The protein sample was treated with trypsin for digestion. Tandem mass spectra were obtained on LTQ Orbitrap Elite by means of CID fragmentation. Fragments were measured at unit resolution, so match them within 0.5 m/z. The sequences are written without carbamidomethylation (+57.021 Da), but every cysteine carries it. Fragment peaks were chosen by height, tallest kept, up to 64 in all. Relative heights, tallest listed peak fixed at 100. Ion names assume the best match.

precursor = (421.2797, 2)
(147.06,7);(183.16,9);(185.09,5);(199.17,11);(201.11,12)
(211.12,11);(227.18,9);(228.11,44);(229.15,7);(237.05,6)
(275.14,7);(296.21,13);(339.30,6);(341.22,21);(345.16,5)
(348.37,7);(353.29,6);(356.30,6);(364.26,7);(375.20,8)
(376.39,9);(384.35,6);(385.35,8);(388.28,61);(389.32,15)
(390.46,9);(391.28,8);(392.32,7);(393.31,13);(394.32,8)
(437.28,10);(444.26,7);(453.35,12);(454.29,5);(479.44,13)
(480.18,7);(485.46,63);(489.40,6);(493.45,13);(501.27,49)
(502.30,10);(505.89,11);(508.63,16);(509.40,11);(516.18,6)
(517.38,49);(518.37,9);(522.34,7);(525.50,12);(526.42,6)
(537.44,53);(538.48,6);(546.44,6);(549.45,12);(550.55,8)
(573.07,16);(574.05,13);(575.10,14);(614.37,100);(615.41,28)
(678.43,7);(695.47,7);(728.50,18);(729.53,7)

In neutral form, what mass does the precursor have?
840.545 Da, where the mass equals 2 times (m/z − 1.00728).

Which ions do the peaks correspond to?
147.06 y_1 | 275.14 y_2 | 388.28 y_3 | 501.27 y_4 | 614.37 y_5 | 728.50 y_6 | 228.11 b_2 | 341.22 b_3 | 454.29 b_4 | 695.47 b_6 | 211.12 b_2-NH3 | 437.28 b_4-NH3 | 549.45 b_5-H2O | 678.43 b_6-NH3 | 389.32 y_3 isotope | 502.30 y_4 isotope | 615.41 y_5 isotope | 729.53 y_6 isotope

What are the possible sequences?
LNLILQK
Reliability: very strong

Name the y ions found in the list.
y1, y2, y3, y4, y5 and y6.